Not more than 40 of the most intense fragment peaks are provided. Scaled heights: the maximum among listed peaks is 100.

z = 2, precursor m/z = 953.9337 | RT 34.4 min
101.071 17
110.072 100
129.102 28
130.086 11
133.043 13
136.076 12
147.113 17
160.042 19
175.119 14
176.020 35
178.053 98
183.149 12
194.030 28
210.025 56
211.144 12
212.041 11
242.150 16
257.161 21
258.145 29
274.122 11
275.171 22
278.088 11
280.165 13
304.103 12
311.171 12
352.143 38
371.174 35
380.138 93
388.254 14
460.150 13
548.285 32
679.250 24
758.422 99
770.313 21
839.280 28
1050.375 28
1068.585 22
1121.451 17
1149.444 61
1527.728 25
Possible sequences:
1. C[+39.9949]VHPSDC[+57.0215]PNVPIC[+57.0215]IQK (70%)
2. anything else (30%)
Observed mass: 1905.853 Da
Marked peaks: imm Q = 101.071; imm H = 110.072; y1-H2O+ = 129.102; y1-NH3+ = 130.086; imm C(cam) = 133.043; y1+ = 147.113; int. PI-CO = 183.149; int. PI = 211.144; int. IQ = 242.150; y2-H2O+ = 257.161; y2-NH3+ = 258.145; int. IC[+57.0215] = 274.122; y2+ = 275.171; int. PNV = 311.171; a3+ = 352.143; int. PIC[+57.0215] = 371.174; b3+ = 380.138; y3+ = 388.254; int. PSDC[+57.0215] = 460.150; y4+ = 548.285; b6+ = 679.250; y6+ = 758.422; b7+ = 839.280; b9+ = 1050.375; y9+ = 1068.585; a10+ = 1121.451; b10+ = 1149.444; y13+ = 1527.728

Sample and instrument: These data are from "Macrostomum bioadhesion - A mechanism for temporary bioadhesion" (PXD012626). The sample was prepared from Macrostomum lignano. Sample conditions: strain: DV1; material: adhesive footprints. Digested with trypsin. Fragmentation: HCD; instrument: Q Exactive.